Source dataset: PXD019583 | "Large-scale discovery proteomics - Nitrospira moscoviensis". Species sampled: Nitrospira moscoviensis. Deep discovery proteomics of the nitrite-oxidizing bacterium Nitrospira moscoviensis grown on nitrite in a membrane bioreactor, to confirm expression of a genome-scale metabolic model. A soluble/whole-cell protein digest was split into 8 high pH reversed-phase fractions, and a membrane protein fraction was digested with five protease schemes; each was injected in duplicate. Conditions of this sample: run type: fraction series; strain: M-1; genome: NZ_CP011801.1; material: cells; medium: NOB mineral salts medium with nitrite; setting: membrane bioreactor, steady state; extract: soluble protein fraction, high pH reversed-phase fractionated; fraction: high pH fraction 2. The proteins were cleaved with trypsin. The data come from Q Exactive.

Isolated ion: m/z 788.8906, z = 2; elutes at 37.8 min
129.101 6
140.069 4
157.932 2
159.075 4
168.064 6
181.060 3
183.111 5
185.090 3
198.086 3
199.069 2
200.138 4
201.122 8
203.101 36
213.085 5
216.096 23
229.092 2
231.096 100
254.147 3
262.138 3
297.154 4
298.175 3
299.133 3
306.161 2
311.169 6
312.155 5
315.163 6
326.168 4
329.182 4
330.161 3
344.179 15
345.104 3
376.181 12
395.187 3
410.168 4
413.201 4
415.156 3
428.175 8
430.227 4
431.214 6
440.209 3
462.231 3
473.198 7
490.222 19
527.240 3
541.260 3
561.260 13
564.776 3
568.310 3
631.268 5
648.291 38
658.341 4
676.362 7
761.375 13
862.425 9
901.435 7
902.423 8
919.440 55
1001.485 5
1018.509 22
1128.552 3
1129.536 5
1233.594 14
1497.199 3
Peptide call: TEISQVGTISANNDK
P(correct): 99%
Monoisotopic mass: 1575.7740 Da | Precursor mass error: -4.7 ppm | Share of listed intensity explained: 85% | Bonds covered: 12 of 14 | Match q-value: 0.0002 | From protein: Chaperonin GroEL (groEL, A0A0K2G9S5) | Organism: Nitrospira moscoviensis | Neutral mass: 1575.767 Da | Order not fixed by the main ion series: T1-E2, D14-K15
Peaks accounted for:
129.101	y1-H2O
159.075	int GT
183.111	int IS-H2O
198.086	int SQ-H2O
201.122	int IS
203.101	a2
213.085	b2-H2O
216.096	int SQ
229.092	int NN
231.096	b2
262.138	y2
297.154	int SQV-H2O
311.169	int ISQ-H2O
315.163	int SQV
326.168	b3-H2O
329.182	int ISQ
344.179	b3
376.181	y3
413.201	b4-H2O
415.156	int ANND
431.214	b4
473.198	y4-NH3
490.222	y4
541.260	b5-H2O
561.260	y5
564.776	y11-H2O 2+
631.268	y6-NH3
648.291	y6
658.341	b6
761.375	y7
862.425	y8
901.435	y9-H2O
902.423	y9-NH3
919.440	y9
1001.485	y10-NH3
1018.509	y10
1128.552	y11-H2O
1129.536	y11-NH3
1233.594	y12